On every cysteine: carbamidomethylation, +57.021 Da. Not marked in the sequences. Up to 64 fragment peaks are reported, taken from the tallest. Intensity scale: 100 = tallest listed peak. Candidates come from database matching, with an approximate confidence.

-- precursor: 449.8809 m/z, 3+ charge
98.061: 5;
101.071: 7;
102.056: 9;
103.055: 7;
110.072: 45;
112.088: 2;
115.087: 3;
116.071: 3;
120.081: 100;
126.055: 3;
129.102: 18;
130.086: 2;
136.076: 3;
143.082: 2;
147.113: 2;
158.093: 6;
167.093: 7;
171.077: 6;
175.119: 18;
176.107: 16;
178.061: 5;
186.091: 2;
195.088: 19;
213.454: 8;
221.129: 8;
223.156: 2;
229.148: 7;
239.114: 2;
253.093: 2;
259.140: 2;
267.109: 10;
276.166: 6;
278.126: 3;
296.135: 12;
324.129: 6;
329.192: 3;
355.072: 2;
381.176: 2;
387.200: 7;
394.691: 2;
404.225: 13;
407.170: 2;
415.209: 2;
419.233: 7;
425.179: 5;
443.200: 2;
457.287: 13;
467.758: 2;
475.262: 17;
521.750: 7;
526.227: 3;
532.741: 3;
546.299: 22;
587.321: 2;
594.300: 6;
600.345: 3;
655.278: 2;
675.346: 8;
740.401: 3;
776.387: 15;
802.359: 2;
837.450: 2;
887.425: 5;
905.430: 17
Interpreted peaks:
  175.119 y1 +R
  276.166 y2 +T
  404.225 y3 +Q
  475.262 y4 +A
  546.299 y5 +A
  675.346 y6 +E
  776.387 y7 +T
  905.430 y8 +E
  521.750 y9^2+ +H
  443.200 b4
  158.093 y1-NH3
  259.140 y2-NH3
  387.200 y3-NH3
  887.425 y8-H2O
  655.278 b6-H2O
  221.129 a2
  415.209 a4
  115.087 int AA-CO
  143.082 int AA
  167.093 int GH-CO
  195.088 int GH
  239.114 int HE-CO
  267.109 int HE
  278.126 int TGH-H2O
  296.135 int TGH
  324.129 int GHE
  425.179 int TGHE
  101.071 Q immonium
  102.056 E immonium
  110.072 H immonium
  112.088 R-NH3 immonium
  120.081 F immonium
Peptide: FTGHETEAAQTR (prob. 99%)
Chemical formula: C56H86N18O21
Calculated mass: 1346.6215 Da
Mass error: -0.5 ppm
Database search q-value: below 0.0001
Order taken from the database: F1-G3

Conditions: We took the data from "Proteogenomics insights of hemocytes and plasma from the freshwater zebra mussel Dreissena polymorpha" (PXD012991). Material from Dreissena polymorpha was analysed. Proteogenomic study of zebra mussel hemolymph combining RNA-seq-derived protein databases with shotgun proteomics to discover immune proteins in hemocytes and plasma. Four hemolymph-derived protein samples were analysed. Digestion was done with trypsin. Data were collected on Q Exactive.